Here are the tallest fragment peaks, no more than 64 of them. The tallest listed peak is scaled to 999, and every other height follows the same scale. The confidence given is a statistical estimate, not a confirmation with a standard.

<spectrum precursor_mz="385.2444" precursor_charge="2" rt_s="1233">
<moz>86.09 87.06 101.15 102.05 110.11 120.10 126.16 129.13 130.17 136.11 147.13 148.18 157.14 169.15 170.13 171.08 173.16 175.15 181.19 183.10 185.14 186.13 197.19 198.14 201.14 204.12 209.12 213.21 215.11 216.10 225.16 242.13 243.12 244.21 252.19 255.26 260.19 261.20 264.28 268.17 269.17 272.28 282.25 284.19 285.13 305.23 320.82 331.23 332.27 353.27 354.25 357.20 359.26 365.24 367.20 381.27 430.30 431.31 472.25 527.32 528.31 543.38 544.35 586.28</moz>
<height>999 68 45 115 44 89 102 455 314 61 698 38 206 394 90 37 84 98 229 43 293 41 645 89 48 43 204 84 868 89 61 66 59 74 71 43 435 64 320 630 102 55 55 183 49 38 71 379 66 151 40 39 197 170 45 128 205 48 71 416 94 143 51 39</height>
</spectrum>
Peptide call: EIPVAIK (confidence 0.90)
Matched intensity: 45%
Backbone bonds with an ion: 5 of 6
Stretches of unproven order: E1-I2
Ion assignments: 86.09 [imm L/I] | 102.05 [a1] | 129.13 [y1-18] | 147.13 [y1] | 215.11 [a2] | 225.16 [b2-18] | 260.19 [y2] | 264.28 [y5^2+] | 331.23 [y3] | 430.30 [y4] | 431.31 [y4 isotope] | 527.32 [y5] | 528.31 [y5 isotope]

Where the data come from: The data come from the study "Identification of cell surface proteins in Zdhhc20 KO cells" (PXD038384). Sample species: Mus musculus. Cell surface proteins biotinylated with Sulfo-NHS-SS-biotin and enriched, then digested; about 1 µg loaded on Evotips and separated on an Evosep One (15 cm column, 44 min) coupled to an Orbitrap Fusion Lumos, positive mode, with ion trap CID MS2. Conditions of this sample: material: pancreatic cancer cells; genotype: wild type (parental); extract: cell surface biotinylation enrichment. Digest: trypsin. The instrument was Orbitrap Fusion Lumos, and the fragmentation method was HCD. Fragment m/z values are accurate only to about 0.5.